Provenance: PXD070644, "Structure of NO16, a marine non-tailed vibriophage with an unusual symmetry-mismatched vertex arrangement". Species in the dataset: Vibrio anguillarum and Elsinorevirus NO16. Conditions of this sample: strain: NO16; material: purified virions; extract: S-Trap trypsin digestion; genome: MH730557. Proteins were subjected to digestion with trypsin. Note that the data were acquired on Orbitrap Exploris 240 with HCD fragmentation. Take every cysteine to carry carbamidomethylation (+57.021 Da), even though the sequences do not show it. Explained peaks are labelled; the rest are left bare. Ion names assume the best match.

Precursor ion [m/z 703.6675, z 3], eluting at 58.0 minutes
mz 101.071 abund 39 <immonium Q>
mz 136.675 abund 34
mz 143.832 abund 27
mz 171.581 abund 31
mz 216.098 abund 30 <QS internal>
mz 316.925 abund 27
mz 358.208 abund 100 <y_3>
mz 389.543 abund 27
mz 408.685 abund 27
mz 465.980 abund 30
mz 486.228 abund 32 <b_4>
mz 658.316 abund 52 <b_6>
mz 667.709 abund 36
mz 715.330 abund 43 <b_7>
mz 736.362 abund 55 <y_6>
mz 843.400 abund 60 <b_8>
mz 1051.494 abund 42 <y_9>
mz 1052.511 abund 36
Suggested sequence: RVDDATGQSQSEVYNTPNK (good)
Modified residues: none
Mass error: +1.7 ppm
Intensity explained: 62%
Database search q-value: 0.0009